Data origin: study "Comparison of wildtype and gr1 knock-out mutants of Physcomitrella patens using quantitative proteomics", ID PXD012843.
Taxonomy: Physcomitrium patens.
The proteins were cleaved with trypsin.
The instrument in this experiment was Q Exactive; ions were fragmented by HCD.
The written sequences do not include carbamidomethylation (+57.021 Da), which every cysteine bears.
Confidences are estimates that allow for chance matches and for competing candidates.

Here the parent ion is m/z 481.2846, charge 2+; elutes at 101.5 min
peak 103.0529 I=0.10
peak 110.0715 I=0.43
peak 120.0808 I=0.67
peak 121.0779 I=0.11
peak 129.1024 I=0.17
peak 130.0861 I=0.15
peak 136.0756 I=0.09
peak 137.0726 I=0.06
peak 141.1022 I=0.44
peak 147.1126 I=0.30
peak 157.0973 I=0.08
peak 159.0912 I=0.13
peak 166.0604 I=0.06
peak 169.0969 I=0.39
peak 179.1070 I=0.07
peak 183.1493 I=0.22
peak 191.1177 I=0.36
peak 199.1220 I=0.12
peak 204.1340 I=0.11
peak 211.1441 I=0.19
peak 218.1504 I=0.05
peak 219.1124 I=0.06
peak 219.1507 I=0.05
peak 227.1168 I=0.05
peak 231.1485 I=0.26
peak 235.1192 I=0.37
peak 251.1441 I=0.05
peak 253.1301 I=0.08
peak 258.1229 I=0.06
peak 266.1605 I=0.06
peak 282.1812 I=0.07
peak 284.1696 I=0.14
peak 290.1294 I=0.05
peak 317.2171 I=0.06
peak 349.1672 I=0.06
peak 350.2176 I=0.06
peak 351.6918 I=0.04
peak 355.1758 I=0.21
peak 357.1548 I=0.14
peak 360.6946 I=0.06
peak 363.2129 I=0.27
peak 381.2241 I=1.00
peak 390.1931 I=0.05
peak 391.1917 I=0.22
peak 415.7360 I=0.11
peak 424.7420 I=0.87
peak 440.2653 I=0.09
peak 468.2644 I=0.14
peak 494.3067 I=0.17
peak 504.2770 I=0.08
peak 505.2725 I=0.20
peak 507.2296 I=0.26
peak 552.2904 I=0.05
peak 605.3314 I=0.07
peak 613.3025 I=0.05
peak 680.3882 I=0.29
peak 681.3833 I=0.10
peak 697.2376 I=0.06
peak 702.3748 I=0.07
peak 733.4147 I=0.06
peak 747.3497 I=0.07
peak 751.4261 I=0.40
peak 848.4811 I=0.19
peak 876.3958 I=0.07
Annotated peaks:
147.1126 → y1
284.1696 → y2
381.2241 → y3
494.3067 → y4
680.3882 → y5
751.4261 → y6
848.4811 → y7
424.7420 → y7(2+)
211.1441 → b2
282.1812 → b3
468.2644 → b4
129.1024 → y1-H2O
130.0861 → y1-NH3
266.1605 → y2-H2O
363.2129 → y3-H2O
183.1493 → a2
440.2653 → a4
141.1022 → int(PA-CO)
169.0969 → int(PA)
235.1192 → int(PH)
258.1229 → int(AW)
355.1758 → int(PAW)
702.3748 → int(PAWIPH)
110.0715 → Imm-H
159.0912 → Imm-W
Interpretation: LPAWIPHK
Confidence: very strong
Alternatives: nothing close
Mods: none
Elemental formula: C48H72N12O9
Calculated mass: 960.5545 Da
Matched intensity: 61%
Cleavages seen: 7 of 7
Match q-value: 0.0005
Source protein: Plastocyanin-like domain-containing protein (LOC112273318, A0A2K1IW34)
Neutral mass: 960.555 Da